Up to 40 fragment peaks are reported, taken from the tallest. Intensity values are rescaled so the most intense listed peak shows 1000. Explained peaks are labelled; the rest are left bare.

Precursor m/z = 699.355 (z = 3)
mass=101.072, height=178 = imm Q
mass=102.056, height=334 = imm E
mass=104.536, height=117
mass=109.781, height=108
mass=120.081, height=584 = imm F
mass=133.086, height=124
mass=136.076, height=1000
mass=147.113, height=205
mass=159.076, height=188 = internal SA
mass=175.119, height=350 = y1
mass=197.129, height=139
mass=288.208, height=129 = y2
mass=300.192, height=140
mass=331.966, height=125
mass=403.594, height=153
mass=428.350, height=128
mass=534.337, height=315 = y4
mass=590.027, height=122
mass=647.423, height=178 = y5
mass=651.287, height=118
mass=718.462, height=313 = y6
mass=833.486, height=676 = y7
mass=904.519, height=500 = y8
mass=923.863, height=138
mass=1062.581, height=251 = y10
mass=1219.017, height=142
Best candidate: MSLQTC[Carbamidomethyl]ALESAADALVFLR - probable, 90%
Modifications: carbamidomethylation on C6
Elemental formula: C90H150N24O29S2
Monoisotopic mass: 2095.0442 Da
Share of listed intensity explained: 59%
Bond coverage: 8 of 18
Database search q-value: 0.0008

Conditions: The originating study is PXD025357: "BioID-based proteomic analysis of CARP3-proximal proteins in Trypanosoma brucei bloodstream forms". Derived from Trypanosoma brucei. BioID streptavidin enrichment; short SDS-PAGE single band, reduction, alkylation, in-gel trypsin digest; nanoLC C18 108 min gradient on Q Exactive, positive mode, top-12 data-dependent HCD. The sample: material: cells; time: bloodstream form. Cleaved with trypsin. Spectra were acquired on Q Exactive. Fragments with a clear isotope pattern were recalculated as singly charged ions.